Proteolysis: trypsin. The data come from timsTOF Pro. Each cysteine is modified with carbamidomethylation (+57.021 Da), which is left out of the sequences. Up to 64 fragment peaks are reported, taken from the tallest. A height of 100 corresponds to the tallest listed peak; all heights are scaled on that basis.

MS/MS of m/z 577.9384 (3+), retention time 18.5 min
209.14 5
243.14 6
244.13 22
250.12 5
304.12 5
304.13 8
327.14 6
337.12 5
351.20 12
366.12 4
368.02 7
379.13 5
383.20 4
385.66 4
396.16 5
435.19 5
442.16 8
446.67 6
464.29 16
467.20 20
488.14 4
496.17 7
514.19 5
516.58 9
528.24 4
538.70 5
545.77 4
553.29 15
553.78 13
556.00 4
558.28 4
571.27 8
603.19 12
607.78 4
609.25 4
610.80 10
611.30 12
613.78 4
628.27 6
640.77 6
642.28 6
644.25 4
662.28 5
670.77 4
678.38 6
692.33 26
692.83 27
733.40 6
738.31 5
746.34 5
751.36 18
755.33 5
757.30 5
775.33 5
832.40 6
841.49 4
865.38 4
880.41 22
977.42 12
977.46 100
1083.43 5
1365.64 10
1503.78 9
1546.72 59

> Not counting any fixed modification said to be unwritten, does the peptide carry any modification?
No, there is none to report.

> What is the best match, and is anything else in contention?
* ANYYDKPEGDDLFGK | almost certain

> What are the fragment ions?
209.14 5 unknown
243.14 6 unknown
244.13 22 unknown
250.12 5 unknown
304.12 5 unknown
304.13 8 unknown
327.14 6 unknown
337.12 5 unknown
351.20 12 y3+
366.12 4 unknown
368.02 7 unknown
379.13 5 unknown
383.20 4 unknown
385.66 4 unknown
396.16 5 unknown
435.19 5 unknown
442.16 8 int. YYD
446.67 6 unknown
464.29 16 y4+
467.20 20 unknown
488.14 4 unknown
496.17 7 unknown
514.19 5 unknown
516.58 9 unknown
528.24 4 unknown
538.70 5 unknown
545.77 4 unknown
553.29 15 y10++
553.78 13 unknown
556.00 4 unknown
558.28 4 unknown
571.27 8 unknown
603.19 12 unknown
607.78 4 unknown
609.25 4 unknown
610.80 10 y11++
611.30 12 y11++ iso1
613.78 4 unknown
628.27 6 unknown
640.77 6 unknown
642.28 6 unknown
644.25 4 unknown
662.28 5 unknown
670.77 4 unknown
678.38 6 unknown
692.33 26 y12++
692.83 27 y12++ iso1
733.40 6 unknown
738.31 5 b6-NH3+
746.34 5 unknown
751.36 18 y7+
755.33 5 b6+
757.30 5 unknown
775.33 5 unknown
832.40 6 unknown
841.49 4 unknown
865.38 4 unknown
880.41 22 y8+
977.42 12 unknown
977.46 100 y9+
1083.43 5 unknown
1365.64 10 y12-H2O+
1503.78 9 unknown
1546.72 59 y13+

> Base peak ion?
The ion y9+ accounts for m/z 977.46: the last 9 residues (PEGDDLFGK), charge 1+.

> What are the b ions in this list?
b6.